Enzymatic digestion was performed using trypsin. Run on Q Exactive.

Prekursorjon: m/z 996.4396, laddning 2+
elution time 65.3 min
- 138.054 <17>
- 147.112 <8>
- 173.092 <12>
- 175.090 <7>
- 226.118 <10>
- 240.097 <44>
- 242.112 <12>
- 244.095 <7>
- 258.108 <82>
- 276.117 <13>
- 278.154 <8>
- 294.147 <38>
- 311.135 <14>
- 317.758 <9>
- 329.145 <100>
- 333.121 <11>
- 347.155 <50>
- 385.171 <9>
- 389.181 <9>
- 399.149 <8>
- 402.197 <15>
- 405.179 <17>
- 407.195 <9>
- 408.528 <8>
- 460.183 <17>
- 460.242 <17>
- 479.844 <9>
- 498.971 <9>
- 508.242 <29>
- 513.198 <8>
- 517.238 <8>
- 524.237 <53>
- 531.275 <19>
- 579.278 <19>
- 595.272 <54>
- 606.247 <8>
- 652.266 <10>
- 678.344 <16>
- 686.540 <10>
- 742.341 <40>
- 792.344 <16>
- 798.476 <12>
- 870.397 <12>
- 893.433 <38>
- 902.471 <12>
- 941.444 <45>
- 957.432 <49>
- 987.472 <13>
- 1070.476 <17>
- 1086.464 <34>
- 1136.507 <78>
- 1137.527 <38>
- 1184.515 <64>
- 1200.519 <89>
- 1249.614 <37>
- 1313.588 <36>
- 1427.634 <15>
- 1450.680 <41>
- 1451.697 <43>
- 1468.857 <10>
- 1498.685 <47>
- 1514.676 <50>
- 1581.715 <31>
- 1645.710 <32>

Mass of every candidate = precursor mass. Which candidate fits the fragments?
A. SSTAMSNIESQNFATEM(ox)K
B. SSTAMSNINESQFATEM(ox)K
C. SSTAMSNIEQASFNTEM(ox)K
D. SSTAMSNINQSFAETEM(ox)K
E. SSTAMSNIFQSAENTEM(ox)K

Result: B, SSTAMSNINESQFATEM(ox)K.

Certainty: almost certain
Peak identities: 329.145: b4-H2O+; 1200.519: y10+; 258.108: b3-H2O+; 595.272: y5+; 524.237: y4+; 347.155: b4+; 1514.676: y13+; 957.432: y8+; 1450.680: y13-CH4SO+; 742.341: y6+; 893.433: y8-CH4SO+; 294.147: y2+; 1313.588: y11+; 1086.464: y9+; 1645.710: y14+; 1581.715: y14-CH4SO+; 531.275: y5-CH4SO+; 460.183: b5-H2O+; 405.179: y3-H2O+; 792.344: b8+; 678.344: y6-CH4SO+; 1427.634: y12+; 276.117: b3+; 173.092: TA internal; 870.397: y7+; 333.121: MSN internal; 147.112: y1+